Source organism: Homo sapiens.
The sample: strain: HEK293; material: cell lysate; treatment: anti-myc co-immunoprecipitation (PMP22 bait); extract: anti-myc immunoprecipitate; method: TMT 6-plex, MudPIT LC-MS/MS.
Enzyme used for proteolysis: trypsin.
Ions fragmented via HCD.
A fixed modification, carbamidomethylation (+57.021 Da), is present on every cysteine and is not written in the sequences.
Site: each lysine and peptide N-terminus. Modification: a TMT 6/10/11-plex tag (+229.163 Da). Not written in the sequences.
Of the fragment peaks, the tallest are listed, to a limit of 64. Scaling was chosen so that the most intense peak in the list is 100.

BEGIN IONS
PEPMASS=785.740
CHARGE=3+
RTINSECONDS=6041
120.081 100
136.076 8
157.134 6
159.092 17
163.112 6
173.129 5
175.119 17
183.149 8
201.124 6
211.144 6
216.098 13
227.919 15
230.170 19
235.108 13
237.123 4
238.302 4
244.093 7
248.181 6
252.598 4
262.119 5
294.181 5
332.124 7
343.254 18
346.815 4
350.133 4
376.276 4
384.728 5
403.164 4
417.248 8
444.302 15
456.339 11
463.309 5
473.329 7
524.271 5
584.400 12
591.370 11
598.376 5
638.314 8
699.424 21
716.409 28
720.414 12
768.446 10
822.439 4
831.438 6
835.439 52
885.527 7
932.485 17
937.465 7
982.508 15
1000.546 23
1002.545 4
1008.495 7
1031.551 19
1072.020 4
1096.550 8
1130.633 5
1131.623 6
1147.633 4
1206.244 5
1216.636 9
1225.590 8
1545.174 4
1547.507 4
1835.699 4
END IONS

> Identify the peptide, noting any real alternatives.
* ITFEDFNEVVTDWILER 0.99

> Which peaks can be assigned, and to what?
- immonium F, 120.081
- immonium W, 159.092
- VT-CO internal, 173.129
- y1, 175.119
- VT internal, 201.124
- NE-CO internal, 216.098
- whole tag, 230.170
- NE internal, 244.093
- FN internal, 262.119
- b1, 343.254
- TDW internal, 403.164
- y3, 417.248
- b2, 444.302
- b3, 591.370
- y5, 716.409
- b4, 720.414
- y6, 831.438
- b5, 835.439
- y7, 932.485
- b6, 982.508
- y8, 1031.551
- b7, 1096.550
- b8, 1225.590